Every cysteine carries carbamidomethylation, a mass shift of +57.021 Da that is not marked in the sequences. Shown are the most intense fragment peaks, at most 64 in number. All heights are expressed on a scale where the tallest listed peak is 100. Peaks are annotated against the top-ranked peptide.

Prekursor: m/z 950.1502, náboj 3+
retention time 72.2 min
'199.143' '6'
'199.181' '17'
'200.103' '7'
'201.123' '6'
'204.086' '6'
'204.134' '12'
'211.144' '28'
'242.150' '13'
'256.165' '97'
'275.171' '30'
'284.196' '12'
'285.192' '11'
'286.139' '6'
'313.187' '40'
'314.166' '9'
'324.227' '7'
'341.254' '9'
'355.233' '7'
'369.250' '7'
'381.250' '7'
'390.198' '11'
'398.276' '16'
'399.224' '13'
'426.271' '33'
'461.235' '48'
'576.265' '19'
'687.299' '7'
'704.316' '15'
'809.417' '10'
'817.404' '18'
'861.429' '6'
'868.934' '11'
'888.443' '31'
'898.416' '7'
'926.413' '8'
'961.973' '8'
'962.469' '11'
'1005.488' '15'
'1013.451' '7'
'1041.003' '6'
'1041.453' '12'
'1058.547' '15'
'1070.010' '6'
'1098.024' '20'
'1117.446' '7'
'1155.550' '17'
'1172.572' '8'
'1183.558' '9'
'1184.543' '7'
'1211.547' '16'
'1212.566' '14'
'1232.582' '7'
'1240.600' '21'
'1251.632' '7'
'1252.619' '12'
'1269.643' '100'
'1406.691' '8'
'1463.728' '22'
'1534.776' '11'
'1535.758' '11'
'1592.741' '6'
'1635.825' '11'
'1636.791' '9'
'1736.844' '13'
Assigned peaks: 201.123 (y2-NH3), 242.150 (int(LQ)), 256.165 (b3), 275.171 (y3), 284.196 (int(IIG)), 286.139 (int(GLD)), 313.187 (int(ALQ)), 341.254 (a4), 355.233 (int(AIIG)), 369.250 (b4), 398.276 (a5), 399.224 (int(IGLD)), 426.271 (b5), 461.235 (y5), 576.265 (y6), 687.299 (y7-NH3), 704.316 (y7), 809.417 (y17-H2O++), 817.404 (y8), 868.934 (y18++), 888.443 (y9), 961.973 (y19++), 962.469 (y19++ 13C), 1005.488 (y20++), 1041.003 (y21++), 1058.547 (y11), 1098.024 (y23++), 1155.550 (y24++), 1172.572 (y12), 1240.600 (y26++), 1251.632 (y13-H2O), 1252.619 (y13-NH3), 1269.643 (y13), 1406.691 (y14), 1463.728 (y15), 1534.776 (y16), 1635.825 (y17), 1736.844 (y18)
Peptide: AAIIGLDGGASWTTAGHPNGIALQDGEGAK - very high
PTMs: none
Calculated monoisotopic mass: 2847.4151 Da
Error: +4.8 ppm
Bonds covered: 22 of 29
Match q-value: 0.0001
Order not shown by the fragments: A1-I3, G20-I21, G26-E27, G28-K30

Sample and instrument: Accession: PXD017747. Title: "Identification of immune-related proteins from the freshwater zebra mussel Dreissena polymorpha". The sample is from Dreissena polymorpha. The protease here was trypsin. Instrument: Q Exactive HF.